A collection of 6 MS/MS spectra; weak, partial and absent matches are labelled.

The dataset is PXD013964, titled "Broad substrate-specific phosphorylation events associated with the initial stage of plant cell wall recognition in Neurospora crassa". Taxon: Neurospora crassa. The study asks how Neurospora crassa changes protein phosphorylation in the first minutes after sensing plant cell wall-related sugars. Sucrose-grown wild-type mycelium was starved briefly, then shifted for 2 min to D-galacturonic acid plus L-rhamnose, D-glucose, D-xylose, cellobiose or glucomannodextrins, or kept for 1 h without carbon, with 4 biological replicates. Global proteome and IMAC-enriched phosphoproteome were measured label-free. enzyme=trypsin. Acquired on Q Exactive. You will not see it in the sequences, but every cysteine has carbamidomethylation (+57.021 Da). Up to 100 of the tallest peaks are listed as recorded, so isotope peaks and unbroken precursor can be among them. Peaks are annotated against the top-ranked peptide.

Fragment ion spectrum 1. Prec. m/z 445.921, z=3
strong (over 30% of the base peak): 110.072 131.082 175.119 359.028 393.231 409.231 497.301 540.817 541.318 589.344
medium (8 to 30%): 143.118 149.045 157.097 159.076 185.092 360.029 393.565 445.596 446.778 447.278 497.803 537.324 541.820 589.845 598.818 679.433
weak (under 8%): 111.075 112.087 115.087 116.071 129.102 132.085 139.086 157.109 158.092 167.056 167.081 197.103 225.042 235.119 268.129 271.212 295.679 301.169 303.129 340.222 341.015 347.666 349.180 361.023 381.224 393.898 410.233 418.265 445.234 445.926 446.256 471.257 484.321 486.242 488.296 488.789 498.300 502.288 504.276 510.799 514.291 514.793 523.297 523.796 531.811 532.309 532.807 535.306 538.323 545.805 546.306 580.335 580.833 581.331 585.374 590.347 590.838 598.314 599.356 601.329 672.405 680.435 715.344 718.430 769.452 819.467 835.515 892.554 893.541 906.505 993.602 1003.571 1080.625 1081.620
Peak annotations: 540.817 (y10(2+)), 131.082 (a2), 110.072 (imm(H)), 589.344 (y11(2+)), 541.318 (y10(2+)+i), 175.119 (y1), 409.231 (y3), 497.301 (y9(2+)), 393.231 (y11(3+)), 589.845 (y11(2+)+i), 159.076 (b2), 157.097 (internal GV), 497.803 (y9(2+)+i), 393.565 (y11(3+)+i), 537.324 (y4), 541.820 (y10(2+)+2i), 679.433 (y5), 185.092 (internal PS), 590.347 (y11(2+)+2i), 531.811 (y10-18(2+)), 129.102 (internal GV-28), 892.554 (y8), 1080.625 (y10), 410.233 (y3+i), 167.081 (internal PS-18), 112.087 (imm(R-17)), 532.309 (y10-18(2+)+i), 488.296 (y9-18(2+)), 993.602 (y9), 580.335 (y11-18(2+)), 271.212 (internal K[Methyl]K), 580.833 (y11-18(2+)+i), 111.075 (imm(H)+i), 680.435 (y5+i), 532.807 (y10-18(2+)+2i), 393.898 (y11(3+)+2i), 235.119 (internal PH), 132.085 (a2+i), 488.789 (y9-17(2+)), 498.300 (y9(2+)+2i), 157.109 (y1-18), 158.092 (y1-17), 581.331 (y11-18(2+)+2i), 504.276 (b11-17(2+)), 340.222 (y5(2+)), 835.515 (y7), 538.323 (y4+i), 303.129 (internal STGG), 418.265 (y7(2+)), 1081.620 (y10+i)
Call: SAPSTGGVK[Methyl]KPHR, probable
Explained intensity: 73%; Cleavages seen: 9 of 12; Stretches of unproven order: S1-A2, G7-V8, P11-H12

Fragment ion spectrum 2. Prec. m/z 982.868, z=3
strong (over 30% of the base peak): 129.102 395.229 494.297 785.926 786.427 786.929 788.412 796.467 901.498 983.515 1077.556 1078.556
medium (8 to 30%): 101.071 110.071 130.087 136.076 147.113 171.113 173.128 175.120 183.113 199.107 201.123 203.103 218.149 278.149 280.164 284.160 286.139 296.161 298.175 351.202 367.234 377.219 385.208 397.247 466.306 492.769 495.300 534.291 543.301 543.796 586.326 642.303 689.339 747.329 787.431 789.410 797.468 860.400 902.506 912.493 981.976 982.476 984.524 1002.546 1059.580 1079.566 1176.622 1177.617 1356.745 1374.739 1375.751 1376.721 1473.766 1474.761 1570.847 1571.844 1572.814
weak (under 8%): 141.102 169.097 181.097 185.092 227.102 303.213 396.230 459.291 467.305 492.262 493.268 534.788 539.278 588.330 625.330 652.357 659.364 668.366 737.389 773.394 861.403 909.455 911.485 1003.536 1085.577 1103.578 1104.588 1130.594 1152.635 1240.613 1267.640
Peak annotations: 1077.556 (y10), 785.926 (y15(2+)), 786.427 (y15(2+)+i), 494.297 (internal PPTVV), 1078.556 (y10+i), 788.412 (b8), 129.102 (y1-18), 395.229 (internal PPTV), 786.929 (y15(2+)+2i), 901.498 (b9), 1570.847 (y15), 1374.739 (b14), 1002.546 (b10), 1176.622 (y11), 1571.844 (y15+i), 296.161 (internal PPT), 543.301 (b11-18(2+)), 286.139 (b6-17(2+)), 298.175 (internal PTV), 147.113 (y1), 201.123 (y2-17), 495.300 (internal PPTVV+i), 1079.566 (y10+2i), 789.410 (b8+i), 367.234 (internal VVPA), 278.149 (internal PPT-18), 1356.745 (b14-18), 902.506 (b9+i), 1375.751 (b14+i), 492.769 (b10-18(2+)), 136.076 (imm(Y)), 543.796 (b11-17(2+)), 130.087 (y1-17), 787.431 (y15(2+)+3i), 203.103 (internal TT), 101.071 (imm(Q)), 912.493 (y18-18(2+)), 1473.766 (y14), 280.164 (internal PTV-18), 1474.761 (y14+i), 1376.721 (y13), 218.149 (y2), 689.339 (b7), 199.107 (b4-17(2+)), 1177.617 (y11+i), 539.278 (y10(2+)), 1085.577 (b11-18), 169.097 (internal AP), 396.230 (internal PPTV+i), 1103.578 (b11), 909.455 (y8), 737.389 (y14(2+)), 185.092 (internal TT-18), 141.102 (internal AP-28), 588.330 (y5), 459.291 (y4), 493.268 (b10-18(2+)+i), 652.357 (b13(2+)), 1104.588 (b11+i), 659.364 (y6)
Call: KPTSSSTVITTVTAPPTVVPASYAEQLAK at M+2, secure
Explained intensity: 70%; Cleavages seen: 17 of 28; Stretches of unproven order: K1-T7, V12-T13, T17-V18, P20-A21, S22-Y23, Q26-L27

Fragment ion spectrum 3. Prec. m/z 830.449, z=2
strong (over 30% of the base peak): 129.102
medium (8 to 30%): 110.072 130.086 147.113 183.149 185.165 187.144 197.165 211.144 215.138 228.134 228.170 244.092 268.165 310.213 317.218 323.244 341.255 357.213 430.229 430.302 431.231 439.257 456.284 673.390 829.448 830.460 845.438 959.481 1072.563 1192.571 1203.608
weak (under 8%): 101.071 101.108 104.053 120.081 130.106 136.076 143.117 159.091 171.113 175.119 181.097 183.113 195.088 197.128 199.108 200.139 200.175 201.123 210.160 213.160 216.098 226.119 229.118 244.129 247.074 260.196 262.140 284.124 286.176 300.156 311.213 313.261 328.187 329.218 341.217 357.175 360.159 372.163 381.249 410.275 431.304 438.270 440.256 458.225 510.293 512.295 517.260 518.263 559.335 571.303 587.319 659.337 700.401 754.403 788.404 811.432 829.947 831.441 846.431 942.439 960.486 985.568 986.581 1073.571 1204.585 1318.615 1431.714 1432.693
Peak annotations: 129.102 (y1-18), 147.113 (y1), 211.144 (b2-17), 317.218 (y3), 959.481 (y9), 130.086 (y1-17), 430.302 (y4), 845.438 (y8), 1072.563 (y10), 439.257 (b4-17), 673.390 (y6), 1203.608 (y11), 323.244 (b3-18), 341.255 (b3), 228.170 (b2), 456.284 (b4), 1431.714 (y13), 360.159 (internal LDM), 101.108 (a1), 210.160 (b2-18), 1318.615 (y12), 960.486 (y9+i), 260.196 (y2), 104.053 (imm(M)), 587.319 (b5), 829.947 (prec(2+)), 130.106 (y1-18+i), 559.335 (y5), 328.187 (internal VLD), 200.175 (a2), 1073.571 (y10+i), 313.261 (a3), 700.401 (b6), 942.439 (y9-17), 788.404 (y7), 431.304 (y4+i), 300.156 (internal ELG), 440.256 (b4-17+i), 438.270 (b4-18), 357.175 (internal NEL)
Call: KVLDMLNGDNELGIK at M+1, secure
Explained intensity: 51%; Cleavages seen: 13 of 14; Stretches of unproven order: K1-V2

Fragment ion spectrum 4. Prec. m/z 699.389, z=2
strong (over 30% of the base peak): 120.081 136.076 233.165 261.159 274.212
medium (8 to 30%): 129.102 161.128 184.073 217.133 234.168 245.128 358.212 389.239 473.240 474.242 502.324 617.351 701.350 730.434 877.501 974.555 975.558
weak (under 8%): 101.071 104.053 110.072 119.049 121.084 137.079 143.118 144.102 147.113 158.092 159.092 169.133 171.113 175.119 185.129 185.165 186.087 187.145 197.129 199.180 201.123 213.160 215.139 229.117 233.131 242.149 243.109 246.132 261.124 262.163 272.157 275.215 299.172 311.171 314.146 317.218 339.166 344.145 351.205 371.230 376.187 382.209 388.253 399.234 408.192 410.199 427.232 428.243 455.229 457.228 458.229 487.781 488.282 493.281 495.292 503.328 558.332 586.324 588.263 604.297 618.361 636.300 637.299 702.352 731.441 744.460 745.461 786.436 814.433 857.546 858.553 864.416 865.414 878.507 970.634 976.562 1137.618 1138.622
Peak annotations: -
Call: unassigned

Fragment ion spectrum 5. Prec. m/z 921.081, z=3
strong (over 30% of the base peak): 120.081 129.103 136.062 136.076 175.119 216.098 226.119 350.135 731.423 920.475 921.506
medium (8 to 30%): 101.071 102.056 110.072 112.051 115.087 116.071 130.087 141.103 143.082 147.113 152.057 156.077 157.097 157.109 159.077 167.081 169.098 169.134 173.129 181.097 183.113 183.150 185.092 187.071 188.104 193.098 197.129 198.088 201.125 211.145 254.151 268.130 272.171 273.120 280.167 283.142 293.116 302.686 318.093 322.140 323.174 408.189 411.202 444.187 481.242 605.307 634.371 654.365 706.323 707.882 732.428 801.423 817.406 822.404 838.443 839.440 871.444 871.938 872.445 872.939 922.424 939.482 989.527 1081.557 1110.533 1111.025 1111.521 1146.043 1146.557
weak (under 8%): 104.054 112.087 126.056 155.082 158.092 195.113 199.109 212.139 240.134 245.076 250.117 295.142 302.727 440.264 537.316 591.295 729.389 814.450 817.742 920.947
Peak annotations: 136.076 (imm(Y)), 175.119 (y1), 216.098 (b2), 1110.533 (y21-98(2+)), 1111.025 (y21-98(2+)+i), 273.120 (b3), 101.071 (imm(Q)), 1111.521 (y21-98(2+)+2i), 1146.043 (y22-98(2+)), 801.423 (y7), 102.056 (imm(E)), 188.104 (a2), 157.109 (y1-18), 198.088 (b2-18), 104.054 (imm(M)), 112.087 (imm(R-17)), 158.092 (y1-17), 591.295 (y5)
Call: NTGVAPSSASQYSRDEAAS[Phospho]PLSPTMR at M+1, favoured

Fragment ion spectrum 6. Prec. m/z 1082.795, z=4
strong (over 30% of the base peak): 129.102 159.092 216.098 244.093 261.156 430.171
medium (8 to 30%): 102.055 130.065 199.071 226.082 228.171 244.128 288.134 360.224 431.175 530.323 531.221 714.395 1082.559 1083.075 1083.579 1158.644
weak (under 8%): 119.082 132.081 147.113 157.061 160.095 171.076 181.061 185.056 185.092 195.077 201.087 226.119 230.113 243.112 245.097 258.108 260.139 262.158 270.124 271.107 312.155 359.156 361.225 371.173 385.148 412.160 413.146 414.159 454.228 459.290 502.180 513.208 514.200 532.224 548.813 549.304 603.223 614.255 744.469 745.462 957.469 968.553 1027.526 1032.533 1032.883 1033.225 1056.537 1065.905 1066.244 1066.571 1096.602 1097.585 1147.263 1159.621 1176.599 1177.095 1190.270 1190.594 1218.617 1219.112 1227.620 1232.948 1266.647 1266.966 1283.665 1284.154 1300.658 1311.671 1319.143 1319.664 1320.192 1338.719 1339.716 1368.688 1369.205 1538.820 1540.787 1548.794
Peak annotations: 159.092 (imm(W)), 244.093 (b2), 430.171 (b3), 261.156 (y2), 216.098 (a2), 226.082 (b2-18), 228.171 (internal VK), 360.224 (y3), 531.221 (b4), 1158.644 (y11), 431.175 (b3+i), 288.134 (internal WT), 530.323 (y5), 102.055 (imm(E)), 244.128 (y2-17), 744.469 (y7), 230.113 (internal TQ), 513.208 (b4-18), 514.200 (b4-17), 413.146 (b3-17), 160.095 (imm(W)+i), 459.290 (y4), 614.255 (b5-18), 1283.665 (y24(2+)), 201.087 (internal EA), 262.158 (y2+i), 258.108 (internal QE), 312.155 (internal DVP), 245.097 (b2+i), 361.225 (y3+i), 502.180 (internal QEED), 270.124 (internal WT-18), 412.160 (b3-18), 359.156 (internal TQE), 532.224 (b4+i), 260.139 (internal WT-28)
Call: NEWTTQEEDVPYLRPLIDQIEAEAAEKDALDTLAVVKN at M+1, favoured; NEWTTQ[Deamidated]EEDVPYLRPLIDQIEAEAAEKDALDTLAVVKN, outside chance
The 1 Da shift has two readings: isotope or deamidation.